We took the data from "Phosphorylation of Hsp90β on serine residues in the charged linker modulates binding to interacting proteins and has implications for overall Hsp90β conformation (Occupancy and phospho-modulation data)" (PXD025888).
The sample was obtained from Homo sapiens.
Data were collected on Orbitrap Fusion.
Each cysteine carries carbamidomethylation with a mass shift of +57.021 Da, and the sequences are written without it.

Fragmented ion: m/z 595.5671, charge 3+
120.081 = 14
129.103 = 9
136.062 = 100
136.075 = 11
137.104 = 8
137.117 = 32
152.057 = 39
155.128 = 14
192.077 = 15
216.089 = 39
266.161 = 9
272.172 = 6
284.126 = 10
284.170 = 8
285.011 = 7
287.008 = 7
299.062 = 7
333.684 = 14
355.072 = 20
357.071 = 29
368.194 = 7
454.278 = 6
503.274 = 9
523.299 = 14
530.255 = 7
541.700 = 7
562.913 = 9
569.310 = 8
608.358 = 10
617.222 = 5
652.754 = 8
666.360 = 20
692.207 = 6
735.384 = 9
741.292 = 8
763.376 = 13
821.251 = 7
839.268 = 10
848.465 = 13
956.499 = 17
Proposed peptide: SSGHS[Phospho]SSELS[Phospho]PDAVEK[Label:13C(6)15N(2)] [25%]; S[Phospho]SGHSSSELS[Phospho]PDAVEK[Label:13C(6)15N(2)] [25%]; SS[Phospho]GHSSSELS[Phospho]PDAVEK[Label:13C(6)15N(2)] [25%]; SSGHSS[Phospho]SELS[Phospho]PDAVEK[Label:13C(6)15N(2)] [15%]
Protein match: Serine/arginine repetitive matrix protein 2 (SRRM2, Q9UQ35); Species: Homo sapiens
Annotated peaks (top candidate):
120.081 = 14 <none>
129.103 = 9 <none>
136.062 = 100 <none>
136.075 = 11 <none>
137.104 = 8 <none>
137.117 = 32 <y1-H2O>
152.057 = 39 <none>
155.128 = 14 <y1>
192.077 = 15 <none>
216.089 = 39 <none>
266.161 = 9 <y2-H2O>
272.172 = 6 <none>
284.126 = 10 <internal-PDA>
284.170 = 8 <y2>
285.011 = 7 <none>
287.008 = 7 <none>
299.062 = 7 <none>
333.684 = 14 <y6 2+>
355.072 = 20 <none>
357.071 = 29 <none>
368.194 = 7 <y7-H3PO4 2+>
454.278 = 6 <y4>
503.274 = 9 <none>
523.299 = 14 <none>
530.255 = 7 <none>
541.700 = 7 <none>
562.913 = 9 <precursor-H3PO4 3+>
569.310 = 8 <y5>
608.358 = 10 <none>
617.222 = 5 <b12-H3PO4 2+>
652.754 = 8 <b13-H3PO4 2+>
666.360 = 20 <y6>
692.207 = 6 <b7-H2O>
735.384 = 9 <y7-H3PO4>
741.292 = 8 <b8-H3PO4>
763.376 = 13 <none>
821.251 = 7 <b8-H2O>
839.268 = 10 <b8>
848.465 = 13 <y8-H3PO4>
956.499 = 17 <none>